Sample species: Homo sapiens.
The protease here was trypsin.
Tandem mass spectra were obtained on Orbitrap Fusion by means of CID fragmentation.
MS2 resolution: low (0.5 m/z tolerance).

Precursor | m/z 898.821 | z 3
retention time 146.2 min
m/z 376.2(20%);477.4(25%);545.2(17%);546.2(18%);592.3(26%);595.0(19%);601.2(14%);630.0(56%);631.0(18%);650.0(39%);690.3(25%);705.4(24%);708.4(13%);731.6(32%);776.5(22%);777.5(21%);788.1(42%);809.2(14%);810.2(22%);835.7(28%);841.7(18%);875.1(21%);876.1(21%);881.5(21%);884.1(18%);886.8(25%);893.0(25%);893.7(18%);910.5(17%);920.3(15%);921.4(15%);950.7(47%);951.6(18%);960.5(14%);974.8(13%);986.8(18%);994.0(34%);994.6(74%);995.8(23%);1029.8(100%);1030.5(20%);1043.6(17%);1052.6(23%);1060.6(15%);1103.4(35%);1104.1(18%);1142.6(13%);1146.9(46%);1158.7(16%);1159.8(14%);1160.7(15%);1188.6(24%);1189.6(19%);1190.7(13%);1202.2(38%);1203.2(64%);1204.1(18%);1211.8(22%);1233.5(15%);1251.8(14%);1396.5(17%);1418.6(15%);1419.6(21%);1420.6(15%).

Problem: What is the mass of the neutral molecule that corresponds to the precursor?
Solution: Result 2693.441 Da; calc: (m/z − 1.00728) × 3.

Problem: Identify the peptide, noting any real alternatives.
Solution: TATESFASDPILYRPVAVALDTK[TMT6plex]
Confidence in the match: 0.99

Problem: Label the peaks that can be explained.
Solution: 376.2 [y1]; 477.4 [y2]; 592.3 [y3]; 650.0 [y10++]; 705.4 [y4]; 708.4 [b7]; 731.6 [y11++]; 776.5 [y5]; 788.1 [y12++]; 841.7 [y21+++]; 875.1 [b16++]; 910.5 [b9 or b17++]; 950.7 [y15++]; 994.0 [y16++]; 1029.8 [y17++]; 1103.4 [y18++]; 1142.6 [y9]; 1146.9 [y19++]; 1202.2 [y20-H2O++]; 1233.5 [b12]; 1396.5 [b13]

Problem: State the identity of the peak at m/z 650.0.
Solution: Ion: y10++. m/z: 650.0. Corresponds to the last 10 residues (RPVAVALDTK), charge 2+.

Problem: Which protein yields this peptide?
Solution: Pyruvate kinase PKM (PKM, P14618), residues 93 to 115.